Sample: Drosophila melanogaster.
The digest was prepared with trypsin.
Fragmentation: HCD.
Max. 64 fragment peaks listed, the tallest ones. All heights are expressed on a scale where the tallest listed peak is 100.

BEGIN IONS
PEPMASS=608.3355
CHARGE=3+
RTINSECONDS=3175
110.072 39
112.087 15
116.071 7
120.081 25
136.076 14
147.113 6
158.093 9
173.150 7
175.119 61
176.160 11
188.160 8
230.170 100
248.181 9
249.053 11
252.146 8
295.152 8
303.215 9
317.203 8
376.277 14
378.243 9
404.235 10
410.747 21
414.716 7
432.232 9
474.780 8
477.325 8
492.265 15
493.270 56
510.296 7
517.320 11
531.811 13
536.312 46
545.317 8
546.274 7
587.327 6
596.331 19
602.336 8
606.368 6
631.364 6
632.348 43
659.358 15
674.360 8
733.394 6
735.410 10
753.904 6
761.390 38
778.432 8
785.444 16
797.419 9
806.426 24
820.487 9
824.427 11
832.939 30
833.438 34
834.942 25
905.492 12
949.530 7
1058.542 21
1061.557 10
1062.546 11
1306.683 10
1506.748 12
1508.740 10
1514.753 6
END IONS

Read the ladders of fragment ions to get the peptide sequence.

For the precursor at m/z 608.3355 in charge state 3+, the neutral mass is 1821.985 Da.

y ladder, starting at 19.018 for water plus a proton, read from the C-terminus:
y1 175.119: +156.101 = R
y 820.487: +645.368 = a gap, left open
y 949.530: +129.043 = E
y 1306.683: +357.153 = a gap, left open
The gap from the last y ion to the whole peptide (MH+) is 516.31, which corresponds to a gap that may be M + R, or T + W, after taking off the terminal +229.16 (this step gives no order)

b ladder, read from the N-terminal end, beginning with a proton (1.007):
b1 317.203: +316.196 = S with the terminal +229.16
b2 404.235: +87.032 = S
b3 517.320: +113.085 = L/I
b4 632.348: +115.028 = D
b5 761.390: +129.042 = E

Joining the ladders at b 761.390 and y 949.530: 113.08 = L/I

Reading, N- to C-terminus: [+229.1629]-SSLDELE{645.368}R (unresolved stretches are given as masses). L = Leu or Ile.

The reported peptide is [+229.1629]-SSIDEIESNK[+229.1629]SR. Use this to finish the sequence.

SNK[+229.1629]S accounts for the 645.368 gap (calc. 645.365).
Its calculated mass is 1821.984 Da, and the precursor gives 1821.985.

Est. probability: 0.99
Annotated peaks:
mz,ion
112.087,imm(R-NH3)
158.093,y1-NH3+
175.119,y1+
230.170,cleaved tag
317.203,b1+
404.235,b2+
410.747,y5++
517.320,b3+
531.811,y7++
587.327,y8-H2O++
596.331,y8++
602.336,precursor-H2O+++
632.348,b4+
733.394,a5+
753.904,y11++
761.390,b5+
820.487,y5+
949.530,y6+
1306.683,y9+